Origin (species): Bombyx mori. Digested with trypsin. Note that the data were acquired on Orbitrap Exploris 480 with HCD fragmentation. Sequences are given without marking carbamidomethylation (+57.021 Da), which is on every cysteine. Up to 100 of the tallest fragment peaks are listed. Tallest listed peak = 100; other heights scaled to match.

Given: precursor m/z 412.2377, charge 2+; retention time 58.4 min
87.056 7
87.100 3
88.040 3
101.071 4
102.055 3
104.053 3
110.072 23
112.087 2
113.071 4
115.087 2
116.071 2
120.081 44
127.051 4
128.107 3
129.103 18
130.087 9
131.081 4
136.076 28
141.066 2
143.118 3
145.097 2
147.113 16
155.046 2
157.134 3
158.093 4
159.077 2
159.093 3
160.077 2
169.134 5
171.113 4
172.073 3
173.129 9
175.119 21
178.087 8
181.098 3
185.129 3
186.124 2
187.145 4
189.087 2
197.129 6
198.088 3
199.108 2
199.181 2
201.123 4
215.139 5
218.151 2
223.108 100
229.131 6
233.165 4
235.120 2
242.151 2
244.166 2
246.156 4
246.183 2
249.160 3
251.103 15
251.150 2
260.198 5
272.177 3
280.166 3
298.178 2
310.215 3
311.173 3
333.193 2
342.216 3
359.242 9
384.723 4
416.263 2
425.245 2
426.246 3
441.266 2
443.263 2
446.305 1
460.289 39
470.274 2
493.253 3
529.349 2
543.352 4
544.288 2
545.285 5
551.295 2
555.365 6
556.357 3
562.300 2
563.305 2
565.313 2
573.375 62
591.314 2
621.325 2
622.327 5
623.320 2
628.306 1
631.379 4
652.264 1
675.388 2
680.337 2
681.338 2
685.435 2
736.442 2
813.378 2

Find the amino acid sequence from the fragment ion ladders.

The precursor at m/z 412.2377 with charge 2+ has a neutral mass of 822.461 Da.

y series | from C-terminus | start H2O + H+ (19.018):
y1 175.119: +156.101 = R
y2 246.156: +71.037 = A
y3 359.242: +113.086 = L/I
y4 460.289: +101.047 = T
y5 573.375: +113.086 = L/I
y6 736.442: +163.067 = Y
MH+ - last y ion: 87.03 = S

The spectrum matches SYLTLAR, whose calculated mass is 822.460 Da. Telling L from I takes more than these masses.

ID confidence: 99%
Peak annotations: 112.087 = imm(R-NH3), 136.076 = imm(Y), 157.134 = int. LA-CO, 158.093 = y(1)-NH3+, 175.119 = y(1)+, 185.129 = int. LA, 187.145 = int. LT-CO, 197.129 = int. LT-H2O, 215.139 = int. LT, 223.108 = a(2)+, 229.131 = y(2)-NH3+, 246.156 = y(2)+, 251.103 = b(2)+, 342.216 = y(3)-NH3+, 359.242 = y(3)+, 443.263 = y(4)-NH3+, 460.289 = y(4)+, 555.365 = y(5)-H2O+, 573.375 = y(5)+, 736.442 = y(6)+